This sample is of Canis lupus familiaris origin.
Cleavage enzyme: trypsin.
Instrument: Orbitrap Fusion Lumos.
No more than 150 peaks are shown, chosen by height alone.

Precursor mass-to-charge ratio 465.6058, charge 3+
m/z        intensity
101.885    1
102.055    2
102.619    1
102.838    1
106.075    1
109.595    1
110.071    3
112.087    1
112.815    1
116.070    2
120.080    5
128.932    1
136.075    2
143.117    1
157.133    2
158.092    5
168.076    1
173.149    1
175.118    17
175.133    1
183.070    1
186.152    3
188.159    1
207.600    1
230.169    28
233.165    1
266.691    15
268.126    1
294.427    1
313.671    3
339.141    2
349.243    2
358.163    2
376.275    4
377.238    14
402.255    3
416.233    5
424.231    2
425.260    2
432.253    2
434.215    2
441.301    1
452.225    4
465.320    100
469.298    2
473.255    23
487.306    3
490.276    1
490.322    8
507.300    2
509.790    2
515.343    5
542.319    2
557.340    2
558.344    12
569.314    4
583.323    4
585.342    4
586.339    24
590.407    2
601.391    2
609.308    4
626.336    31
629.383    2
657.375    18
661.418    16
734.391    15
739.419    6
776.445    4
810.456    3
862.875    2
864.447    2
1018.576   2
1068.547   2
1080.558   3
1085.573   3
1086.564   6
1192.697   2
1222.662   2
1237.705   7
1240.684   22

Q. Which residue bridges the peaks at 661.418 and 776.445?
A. The distance between the peaks is 115.027, which fits the residue mass of aspartate (D), 115.027.

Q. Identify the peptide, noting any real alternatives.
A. [TMT6plex]-FLEDEK[TMT6plex]R
Probability correct: 98%

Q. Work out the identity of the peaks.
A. 102.055 imm(E), 112.087 imm(R-17), 120.080 imm(F), 158.092 y1-17, 175.118 y1, 230.169 tag ion, 266.691 y2^2+, 349.243 a1, 358.163 internal LED, 377.238 b1, 490.322 b2, 509.790 y6^2+, 661.418 y3, 734.391 b4, 776.445 y4, 1018.576 y6

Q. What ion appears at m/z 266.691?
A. The ion observed at m/z 266.691 is y2^2+. It represents the last 2 residues (KR), charge 2+.

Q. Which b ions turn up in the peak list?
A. b1, b2 and b4.

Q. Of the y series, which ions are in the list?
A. y1, y2, y3, y4 and y6.